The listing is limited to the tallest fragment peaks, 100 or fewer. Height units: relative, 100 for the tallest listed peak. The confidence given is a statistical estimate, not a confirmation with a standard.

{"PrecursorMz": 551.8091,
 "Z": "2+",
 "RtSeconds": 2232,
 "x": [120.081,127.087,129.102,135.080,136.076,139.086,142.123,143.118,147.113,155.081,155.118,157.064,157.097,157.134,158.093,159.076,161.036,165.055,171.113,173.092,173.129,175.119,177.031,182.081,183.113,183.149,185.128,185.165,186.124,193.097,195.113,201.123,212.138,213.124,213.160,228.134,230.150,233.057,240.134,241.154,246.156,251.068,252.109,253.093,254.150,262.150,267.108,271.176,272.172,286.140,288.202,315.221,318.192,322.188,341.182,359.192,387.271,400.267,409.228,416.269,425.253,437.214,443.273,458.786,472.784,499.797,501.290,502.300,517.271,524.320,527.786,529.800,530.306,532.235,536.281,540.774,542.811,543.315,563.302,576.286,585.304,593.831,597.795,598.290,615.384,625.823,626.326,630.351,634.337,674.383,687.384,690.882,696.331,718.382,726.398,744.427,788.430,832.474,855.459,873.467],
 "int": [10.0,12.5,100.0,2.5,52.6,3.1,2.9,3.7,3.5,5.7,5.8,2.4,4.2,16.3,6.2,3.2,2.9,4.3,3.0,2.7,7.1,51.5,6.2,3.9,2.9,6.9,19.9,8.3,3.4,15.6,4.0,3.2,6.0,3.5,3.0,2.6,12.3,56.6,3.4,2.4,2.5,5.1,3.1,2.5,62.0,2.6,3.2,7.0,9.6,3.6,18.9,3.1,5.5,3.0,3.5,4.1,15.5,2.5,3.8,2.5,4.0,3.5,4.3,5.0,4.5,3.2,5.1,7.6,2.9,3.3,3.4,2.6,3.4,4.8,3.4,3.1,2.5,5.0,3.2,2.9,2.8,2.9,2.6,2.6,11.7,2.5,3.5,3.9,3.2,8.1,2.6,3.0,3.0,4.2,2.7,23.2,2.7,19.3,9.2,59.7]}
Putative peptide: TKEELDVLR
Assignment confidence: near certain
Close rivals: none in contention
Elemental formula: C47H83N13O17
Theoretical neutral mass: 1101.6030 Da
Matched intensity: 28%
Backbone bonds with an ion: 8 of 8
Observed mass: 1101.604 Da
Order taken from the database: none
Ions assigned:
| m/z | ion |
|---|---|
| 158.093 | y(1)-NH3 |
| 175.119 | y(1) |
| 212.138 | b(2)-H2O |
| 213.124 | b(2)-NH3 |
| 230.150 | b(2) |
| 271.176 | y(2)-NH3 |
| 288.202 | y(2) |
| 341.182 | b(3)-H2O |
| 359.192 | b(3) |
| 387.271 | y(3) |
| 501.290 | y(8)++ |
| 502.300 | y(4) |
| 615.384 | y(5) |
| 744.427 | y(6) |
| 855.459 | y(7)-H2O |
| 873.467 | y(7) |

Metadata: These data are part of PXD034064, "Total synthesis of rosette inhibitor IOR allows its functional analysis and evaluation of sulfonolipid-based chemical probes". Digestion was done with trypsin.